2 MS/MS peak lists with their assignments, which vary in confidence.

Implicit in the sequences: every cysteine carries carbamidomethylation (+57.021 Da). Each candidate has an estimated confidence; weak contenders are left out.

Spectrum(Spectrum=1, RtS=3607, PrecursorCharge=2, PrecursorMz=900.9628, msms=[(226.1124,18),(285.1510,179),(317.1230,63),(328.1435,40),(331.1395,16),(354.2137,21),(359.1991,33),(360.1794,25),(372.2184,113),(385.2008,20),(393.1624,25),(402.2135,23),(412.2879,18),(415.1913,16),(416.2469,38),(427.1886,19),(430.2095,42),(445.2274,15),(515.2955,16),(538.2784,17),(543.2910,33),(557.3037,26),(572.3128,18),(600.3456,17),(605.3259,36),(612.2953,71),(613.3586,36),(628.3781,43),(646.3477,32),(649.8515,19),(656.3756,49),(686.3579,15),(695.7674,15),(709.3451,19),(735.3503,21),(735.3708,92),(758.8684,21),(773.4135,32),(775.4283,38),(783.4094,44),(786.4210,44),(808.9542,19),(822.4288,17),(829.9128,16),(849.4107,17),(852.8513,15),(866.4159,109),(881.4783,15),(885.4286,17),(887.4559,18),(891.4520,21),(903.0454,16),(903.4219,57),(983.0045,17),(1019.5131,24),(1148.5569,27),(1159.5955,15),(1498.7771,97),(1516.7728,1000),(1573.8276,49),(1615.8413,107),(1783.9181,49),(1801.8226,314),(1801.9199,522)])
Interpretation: NAVPETPIIMYNVPSR, about even; or NAVPETPLIMYNVPSR, about even
Mass alone cannot separate the I and L versions.
Ion assignments for the first candidate:
285.1510,b3
359.1991,y3
538.2784,y9-NH3++
572.3128,y5
612.2953,b6
709.3451,b7
735.3708,y6
822.4288,b8
866.4159,y7
1498.7771,y13-H2O
1516.7728,y13
1615.8413,y14

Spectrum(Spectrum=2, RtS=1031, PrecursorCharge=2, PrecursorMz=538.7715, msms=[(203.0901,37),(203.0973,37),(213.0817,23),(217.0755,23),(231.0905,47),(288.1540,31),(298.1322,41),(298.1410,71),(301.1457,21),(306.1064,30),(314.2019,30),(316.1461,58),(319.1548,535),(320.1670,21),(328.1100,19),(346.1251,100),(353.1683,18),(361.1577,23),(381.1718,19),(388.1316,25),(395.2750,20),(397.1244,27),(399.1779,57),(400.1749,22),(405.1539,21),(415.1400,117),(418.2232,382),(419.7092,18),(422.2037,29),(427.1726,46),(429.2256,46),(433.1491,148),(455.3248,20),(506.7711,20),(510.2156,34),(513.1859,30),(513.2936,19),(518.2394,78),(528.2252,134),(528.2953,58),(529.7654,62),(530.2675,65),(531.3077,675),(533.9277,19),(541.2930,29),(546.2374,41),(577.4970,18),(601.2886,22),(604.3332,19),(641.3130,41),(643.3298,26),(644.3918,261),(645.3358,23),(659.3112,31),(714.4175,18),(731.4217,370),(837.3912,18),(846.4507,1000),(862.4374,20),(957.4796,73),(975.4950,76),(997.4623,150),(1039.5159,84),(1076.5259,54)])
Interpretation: TEDSLIVDGK, more likely than not; or TEDSIIVDGK, less likely
Mass alone cannot separate the I and L versions.
Ion assignments for the first candidate:
203.0973,a2
213.0817,b2-H2O
301.1457,y3-H2O
314.2019,internal SLI
316.1461,internal DSL
319.1548,y3
328.1100,b3-H2O
346.1251,b3
415.1400,b4-H2O
418.2232,y4
433.1491,b4
513.2936,y5-H2O
518.2394,a5
528.2252,b5-H2O
529.7654,parent-H2O++
530.2675,parent-NH3++
531.3077,y5
546.2374,b5
641.3130,b6-H2O
644.3918,y6
659.3112,b6
731.4217,y7
846.4507,y8
957.4796,y9-H2O
975.4950,y9

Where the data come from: Protease for the digest: trypsin.